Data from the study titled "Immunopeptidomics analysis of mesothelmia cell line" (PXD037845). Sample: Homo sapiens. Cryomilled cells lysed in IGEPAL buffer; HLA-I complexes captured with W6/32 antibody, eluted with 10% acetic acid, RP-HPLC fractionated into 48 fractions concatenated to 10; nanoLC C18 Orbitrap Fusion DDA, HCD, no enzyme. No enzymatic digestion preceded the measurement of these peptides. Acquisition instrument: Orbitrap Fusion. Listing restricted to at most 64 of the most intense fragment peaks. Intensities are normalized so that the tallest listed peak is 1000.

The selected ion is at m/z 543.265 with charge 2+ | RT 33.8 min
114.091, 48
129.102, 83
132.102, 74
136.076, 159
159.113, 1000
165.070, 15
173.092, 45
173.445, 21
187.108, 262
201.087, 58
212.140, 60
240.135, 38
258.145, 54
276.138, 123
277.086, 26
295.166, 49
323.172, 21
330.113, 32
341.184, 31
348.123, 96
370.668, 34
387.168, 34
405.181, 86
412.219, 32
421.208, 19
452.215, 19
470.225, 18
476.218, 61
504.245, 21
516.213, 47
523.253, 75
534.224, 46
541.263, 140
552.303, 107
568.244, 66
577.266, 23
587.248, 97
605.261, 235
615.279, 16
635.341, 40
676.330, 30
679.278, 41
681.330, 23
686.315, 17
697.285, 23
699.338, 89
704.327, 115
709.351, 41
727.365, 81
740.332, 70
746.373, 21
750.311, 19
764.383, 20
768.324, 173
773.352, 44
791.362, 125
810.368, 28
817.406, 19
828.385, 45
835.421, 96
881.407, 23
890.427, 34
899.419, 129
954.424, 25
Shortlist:
- SVAEM[Oxidation]KEYI (99%)
Mods: oxidation on M5
Calculated mass: 1084.5111 Da
Organism: Homo sapiens
Measured neutral mass: 1084.515 Da
Peak labels:
114.091, 48 "y1-H2O"
129.102, 83 "unassigned"
132.102, 74 "y1"
136.076, 159 "immonium Y"
159.113, 1000 "a2"
165.070, 15 "unassigned"
173.092, 45 "int AE-CO"
173.445, 21 "unassigned"
187.108, 262 "b2"
201.087, 58 "int AE"
212.140, 60 "unassigned"
240.135, 38 "b3-H2O"
258.145, 54 "b3"
276.138, 123 "int M[Oxidation]K"
277.086, 26 "int EM[Oxidation]"
295.166, 49 "y2"
323.172, 21 "unassigned"
330.113, 32 "int AEM[Oxidation]-H2O"
341.184, 31 "unassigned"
348.123, 96 "int AEM[Oxidation]"
370.668, 34 "unassigned"
387.168, 34 "int EM[Oxidation]K-H2O"
405.181, 86 "int EM[Oxidation]K"
412.219, 32 "unassigned"
421.208, 19 "int KEY"
452.215, 19 "unassigned"
470.225, 18 "b5-CH4SO"
476.218, 61 "int AEM[Oxidation]K"
504.245, 21 "unassigned"
516.213, 47 "b5-H2O"
523.253, 75 "unassigned"
534.224, 46 "b5"
541.263, 140 "unassigned"
552.303, 107 "y4"
568.244, 66 "int M[Oxidation]KEY"
577.266, 23 "unassigned"
587.248, 97 "unassigned"
605.261, 235 "unassigned"
615.279, 16 "unassigned"
635.341, 40 "y5-CH4SO"
676.330, 30 "unassigned"
679.278, 41 "unassigned"
681.330, 23 "y5-H2O"
686.315, 17 "unassigned"
697.285, 23 "unassigned"
699.338, 89 "y5"
704.327, 115 "unassigned"
709.351, 41 "unassigned"
727.365, 81 "b7-CH4SO"
740.332, 70 "unassigned"
746.373, 21 "unassigned"
750.311, 19 "unassigned"
764.383, 20 "y6-CH4SO"
768.324, 173 "unassigned"
773.352, 44 "b7-H2O"
791.362, 125 "b7"
810.368, 28 "y6-H2O"
817.406, 19 "unassigned"
828.385, 45 "y6"
835.421, 96 "y7-CH4SO"
881.407, 23 "y7-H2O"
890.427, 34 "b8-CH4SO"
899.419, 129 "y7"
954.424, 25 "b8"